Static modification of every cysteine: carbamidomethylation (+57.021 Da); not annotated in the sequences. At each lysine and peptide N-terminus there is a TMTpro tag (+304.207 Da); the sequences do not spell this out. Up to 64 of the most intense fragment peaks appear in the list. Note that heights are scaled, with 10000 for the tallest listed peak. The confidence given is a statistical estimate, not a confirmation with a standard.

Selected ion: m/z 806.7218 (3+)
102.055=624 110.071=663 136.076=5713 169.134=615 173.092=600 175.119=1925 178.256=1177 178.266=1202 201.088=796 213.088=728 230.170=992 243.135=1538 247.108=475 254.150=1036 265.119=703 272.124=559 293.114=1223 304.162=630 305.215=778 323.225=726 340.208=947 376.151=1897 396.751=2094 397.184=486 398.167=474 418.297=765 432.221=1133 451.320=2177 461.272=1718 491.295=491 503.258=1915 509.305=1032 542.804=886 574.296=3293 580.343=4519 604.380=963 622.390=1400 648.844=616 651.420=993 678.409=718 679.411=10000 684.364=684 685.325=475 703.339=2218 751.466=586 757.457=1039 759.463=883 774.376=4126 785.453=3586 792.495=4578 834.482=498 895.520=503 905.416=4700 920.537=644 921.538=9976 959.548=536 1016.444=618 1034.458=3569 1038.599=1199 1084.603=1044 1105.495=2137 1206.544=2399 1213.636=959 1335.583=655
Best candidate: unknown
Precursor neutral mass: 2417.144 Da

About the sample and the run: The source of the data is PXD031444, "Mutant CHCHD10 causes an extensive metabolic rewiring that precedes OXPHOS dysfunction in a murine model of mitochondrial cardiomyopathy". The sample originates from Mus musculus. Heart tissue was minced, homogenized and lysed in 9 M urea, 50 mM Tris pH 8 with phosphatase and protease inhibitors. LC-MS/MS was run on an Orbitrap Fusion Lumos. Sample details: material: heart. Proteins were digested with trypsin. The spectra come from Orbitrap Fusion Lumos, and fragmentation was by HCD.